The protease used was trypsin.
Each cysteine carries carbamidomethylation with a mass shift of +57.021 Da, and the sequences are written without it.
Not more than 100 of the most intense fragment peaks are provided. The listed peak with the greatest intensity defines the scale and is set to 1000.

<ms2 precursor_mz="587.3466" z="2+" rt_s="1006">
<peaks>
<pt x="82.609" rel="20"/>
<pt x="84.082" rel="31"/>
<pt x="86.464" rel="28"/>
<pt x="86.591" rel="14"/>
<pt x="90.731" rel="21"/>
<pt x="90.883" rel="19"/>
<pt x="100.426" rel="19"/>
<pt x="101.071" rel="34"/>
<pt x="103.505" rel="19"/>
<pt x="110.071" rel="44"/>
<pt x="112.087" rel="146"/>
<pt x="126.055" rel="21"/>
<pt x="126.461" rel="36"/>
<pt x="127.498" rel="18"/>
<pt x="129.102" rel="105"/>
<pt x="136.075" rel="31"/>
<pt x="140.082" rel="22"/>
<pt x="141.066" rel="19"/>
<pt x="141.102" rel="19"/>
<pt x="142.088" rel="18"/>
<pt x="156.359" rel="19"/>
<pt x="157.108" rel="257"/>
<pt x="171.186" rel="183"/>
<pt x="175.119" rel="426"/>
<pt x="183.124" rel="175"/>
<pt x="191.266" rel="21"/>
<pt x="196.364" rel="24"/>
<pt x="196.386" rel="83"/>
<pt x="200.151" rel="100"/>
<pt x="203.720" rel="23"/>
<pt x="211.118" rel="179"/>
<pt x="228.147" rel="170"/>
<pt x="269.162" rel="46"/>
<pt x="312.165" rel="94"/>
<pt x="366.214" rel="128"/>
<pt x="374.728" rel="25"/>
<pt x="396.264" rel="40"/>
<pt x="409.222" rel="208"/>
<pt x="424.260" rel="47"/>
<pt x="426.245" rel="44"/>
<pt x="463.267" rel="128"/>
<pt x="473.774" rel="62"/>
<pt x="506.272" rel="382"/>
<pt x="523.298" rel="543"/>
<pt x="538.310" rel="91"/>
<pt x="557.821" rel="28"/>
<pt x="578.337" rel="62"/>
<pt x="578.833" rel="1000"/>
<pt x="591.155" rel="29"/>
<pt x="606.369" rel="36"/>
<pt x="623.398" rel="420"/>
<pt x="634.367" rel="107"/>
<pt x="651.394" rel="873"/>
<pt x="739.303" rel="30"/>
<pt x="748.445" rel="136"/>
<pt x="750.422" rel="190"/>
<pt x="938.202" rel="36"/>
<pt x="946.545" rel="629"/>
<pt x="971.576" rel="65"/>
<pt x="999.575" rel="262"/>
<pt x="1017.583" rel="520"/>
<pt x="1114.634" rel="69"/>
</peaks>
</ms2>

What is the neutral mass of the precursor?
Taking the proton mass 1.00728 off the m/z and then multiplying by 2 gives 1172.679 Da.

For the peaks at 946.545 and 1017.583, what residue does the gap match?
Observed 71.038, residue mass 71.037, matched to alanine (A).

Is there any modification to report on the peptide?
Nope.

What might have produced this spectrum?
1. RAPVGGIPPPGR, probability 99%

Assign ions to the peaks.
112.09 imm R-NH3 | 157.11 y1-H2O | 175.12 y1 | 200.15 a2 | 211.12 b2-NH3 | 228.15 b2 | 312.17 y3-NH3 | 366.21 b8-NH3(2+) | 374.73 b8(2+) | 409.22 y4-NH3 | 426.25 y4 | 463.27 b10-NH3(2+) | 473.77 y10(2+) | 506.27 y5-NH3 | 523.30 y5 | 538.31 b6 | 578.34 p-H2O(2+) | 578.83 p-NH3(2+) | 623.40 a7 | 634.37 b7-NH3 | 651.39 b7 | 748.45 b8 | 750.42 y8 | 946.55 y10 | 971.58 a11 | 999.58 b11 | 1017.58 y11

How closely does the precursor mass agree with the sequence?
Calc. m/z 587.3462, error +0.7 ppm.

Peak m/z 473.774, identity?
m/z: 473.774 | Ion: y10(2+) | Description: the last 10 residues (PVGGIPPPGR), charge 2+

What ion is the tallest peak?
You are looking at p-NH3(2+) at m/z 578.833, which corresponds to the whole peptide after loss of ammonia.

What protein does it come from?
EDE1 protein (SMACR_08160, A0A8S8ZCT8), residues 243 to 254.